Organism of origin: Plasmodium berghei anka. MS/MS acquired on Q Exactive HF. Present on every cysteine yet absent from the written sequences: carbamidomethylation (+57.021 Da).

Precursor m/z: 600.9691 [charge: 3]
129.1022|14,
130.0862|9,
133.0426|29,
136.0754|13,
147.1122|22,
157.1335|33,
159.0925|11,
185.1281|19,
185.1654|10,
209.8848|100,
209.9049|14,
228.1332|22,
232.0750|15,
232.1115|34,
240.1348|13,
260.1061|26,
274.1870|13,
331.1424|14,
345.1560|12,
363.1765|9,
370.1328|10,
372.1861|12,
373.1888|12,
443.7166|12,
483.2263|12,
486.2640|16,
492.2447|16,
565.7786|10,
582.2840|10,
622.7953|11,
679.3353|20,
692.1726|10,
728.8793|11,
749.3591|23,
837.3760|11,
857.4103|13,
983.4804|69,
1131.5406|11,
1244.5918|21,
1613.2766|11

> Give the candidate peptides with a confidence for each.
IACVINFPHGTDSIEK
Confidence: 0.99

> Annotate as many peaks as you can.
129.1022 is y1-H2O+ | 130.0862 is y1-NH3+ | 133.0426 is imm(C(cam)) | 147.1122 is y1+ | 157.1335 is a2+ | 185.1281 is b2+ | 228.1332 is int. IN | 232.0750 is int. AC | 232.1115 is int. CV-CO | 260.1061 is int. CV | 331.1424 is int. ACV | 345.1560 is b3+ | 373.1888 is int. CVI | 443.7166 is y8++ | 483.2263 is y9-H2O++ | 492.2447 is y9++ | 565.7786 is y10++ | 622.7953 is y11++ | 679.3353 is y12++ | 728.8793 is y13++ | 749.3591 is y7+ | 983.4804 is y9+ | 1244.5918 is y11+

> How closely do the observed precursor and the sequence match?
The error is -1.2 ppm, given a calculated m/z of 600.9698.